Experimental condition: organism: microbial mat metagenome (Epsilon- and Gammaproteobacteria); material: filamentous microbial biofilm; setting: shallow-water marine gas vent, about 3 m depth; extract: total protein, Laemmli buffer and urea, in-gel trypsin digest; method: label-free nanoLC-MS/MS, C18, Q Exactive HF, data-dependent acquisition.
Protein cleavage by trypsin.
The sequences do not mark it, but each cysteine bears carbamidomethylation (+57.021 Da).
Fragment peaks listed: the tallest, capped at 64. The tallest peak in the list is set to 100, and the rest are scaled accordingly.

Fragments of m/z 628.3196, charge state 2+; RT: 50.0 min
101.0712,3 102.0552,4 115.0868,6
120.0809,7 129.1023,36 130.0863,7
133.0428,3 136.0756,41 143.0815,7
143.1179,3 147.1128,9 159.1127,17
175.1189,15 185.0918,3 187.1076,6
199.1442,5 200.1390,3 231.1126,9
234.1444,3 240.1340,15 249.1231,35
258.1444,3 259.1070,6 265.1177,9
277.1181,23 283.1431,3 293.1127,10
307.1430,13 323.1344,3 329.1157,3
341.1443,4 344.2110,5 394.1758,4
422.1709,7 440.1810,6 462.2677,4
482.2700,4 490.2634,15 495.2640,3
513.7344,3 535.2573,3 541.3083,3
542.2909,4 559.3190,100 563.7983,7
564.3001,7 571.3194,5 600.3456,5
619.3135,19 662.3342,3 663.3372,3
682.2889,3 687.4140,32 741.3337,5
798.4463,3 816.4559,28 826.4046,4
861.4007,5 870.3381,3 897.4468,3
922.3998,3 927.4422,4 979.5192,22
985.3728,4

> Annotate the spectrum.
* 175.1189 = y1 +R
* 462.2677 = y4 +TSV
* 559.3190 = y5 +P
* 687.4140 = y6 +K
* 344.2110 = y6^2+
* 816.4559 = y7 +E
* 979.5192 = y8 +Y
* 490.2634 = y8^2+
* 563.7983 = y9^2+ +F
* 277.1181 = b2 +EF
* 440.1810 = b3 +Y
* 541.3083 = y5-H2O
* 542.2909 = y5-NH3
* 798.4463 = y7-H2O
* 259.1070 = b2-H2O
* 422.1709 = b3-H2O
* 102.0552 = a1
* 249.1231 = a2
* 619.3135 = prec-H2O^2+
* 159.1127 = int SV-CO
* 187.1076 = int SV
* 240.1340 = int EK-H2O
* 258.1444 = int EK
* 265.1177 = int YE-CO
* 293.1127 = int YE
* 120.0809 = F immonium
* 136.0756 = Y immonium
* 564.3001 = y9^2+ iso1

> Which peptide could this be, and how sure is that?
EFYEKPTSVR
Estimated confidence: near certain

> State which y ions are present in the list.
y1, y4, y5, y6, y7, y8 and y9.